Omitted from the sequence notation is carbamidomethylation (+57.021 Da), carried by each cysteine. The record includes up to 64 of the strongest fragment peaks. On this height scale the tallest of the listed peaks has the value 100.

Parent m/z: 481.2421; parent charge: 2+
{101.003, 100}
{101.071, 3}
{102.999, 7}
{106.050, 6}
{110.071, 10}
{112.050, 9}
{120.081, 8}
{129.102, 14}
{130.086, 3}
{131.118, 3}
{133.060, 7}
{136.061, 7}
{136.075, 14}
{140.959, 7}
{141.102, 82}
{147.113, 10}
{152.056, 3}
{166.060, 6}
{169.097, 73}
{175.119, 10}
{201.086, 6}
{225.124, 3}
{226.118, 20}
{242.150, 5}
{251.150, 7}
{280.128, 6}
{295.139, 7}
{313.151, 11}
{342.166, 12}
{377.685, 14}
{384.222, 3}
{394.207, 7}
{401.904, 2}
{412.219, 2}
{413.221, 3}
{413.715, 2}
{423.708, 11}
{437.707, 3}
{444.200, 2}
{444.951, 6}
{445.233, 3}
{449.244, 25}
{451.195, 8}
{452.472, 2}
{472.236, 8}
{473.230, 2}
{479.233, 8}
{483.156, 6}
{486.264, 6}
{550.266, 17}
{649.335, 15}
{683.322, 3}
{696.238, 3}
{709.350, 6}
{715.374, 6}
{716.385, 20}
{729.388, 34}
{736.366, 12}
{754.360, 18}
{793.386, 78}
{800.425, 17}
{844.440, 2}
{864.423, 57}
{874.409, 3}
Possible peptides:
* PAGSVVM(+15.99)ER, almost certain
Chemical formula: C39H68N12O14S
Precursor mass error: -0.2 ppm
Matched intensity: 57%
Bond coverage: 7 of 8
Source protein: Pyridoxal kinase (PDXK, O00764)
Protein positions: 210-218
Taxon: Homo sapiens
Measured neutral mass: 960.470 Da
Residues whose order the peaks leave open: M7-E8
Peaks accounted for:
{101.003, 100} ?
{101.071, 3} ?
{102.999, 7} ?
{106.050, 6} ?
{110.071, 10} ?
{112.050, 9} ?
{120.081, 8} ?
{129.102, 14} ?
{130.086, 3} ?
{131.118, 3} ?
{133.060, 7} ?
{136.061, 7} ?
{136.075, 14} ?
{140.959, 7} ?
{141.102, 82} a2
{147.113, 10} ?
{152.056, 3} ?
{166.060, 6} ?
{169.097, 73} b2
{175.119, 10} y1
{201.086, 6} ?
{225.124, 3} ?
{226.118, 20} b3
{242.150, 5} ?
{251.150, 7} ?
{280.128, 6} ?
{295.139, 7} b4-18
{313.151, 11} b4
{342.166, 12} ?
{377.685, 14} ?
{384.222, 3} a5
{394.207, 7} b5-18
{401.904, 2} ?
{412.219, 2} b5
{413.221, 3} ?
{413.715, 2} ?
{423.708, 11} y8-18^2+
{437.707, 3} ?
{444.200, 2} ?
{444.951, 6} ?
{445.233, 3} ?
{449.244, 25} precursor-64^2+
{451.195, 8} y3
{452.472, 2} ?
{472.236, 8} precursor-18^2+
{473.230, 2} ?
{479.233, 8} ?
{483.156, 6} ?
{486.264, 6} y4-64
{550.266, 17} y4
{649.335, 15} y5
{683.322, 3} ?
{696.238, 3} ?
{709.350, 6} ?
{715.374, 6} ?
{716.385, 20} ?
{729.388, 34} y7-64
{736.366, 12} y6
{754.360, 18} ?
{793.386, 78} y7
{800.425, 17} y8-64
{844.440, 2} ?
{864.423, 57} y8
{874.409, 3} ?

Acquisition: The sample analysed here came from Homo sapiens. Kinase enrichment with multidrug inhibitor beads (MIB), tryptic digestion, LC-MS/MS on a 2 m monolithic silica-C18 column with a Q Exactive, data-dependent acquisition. The sample: extract: multidrug inhibitor bead kinase enrichment; method: 2 m monolithic silica-C18 column, Q Exactive. The spectra were recorded with HCD fragmentation.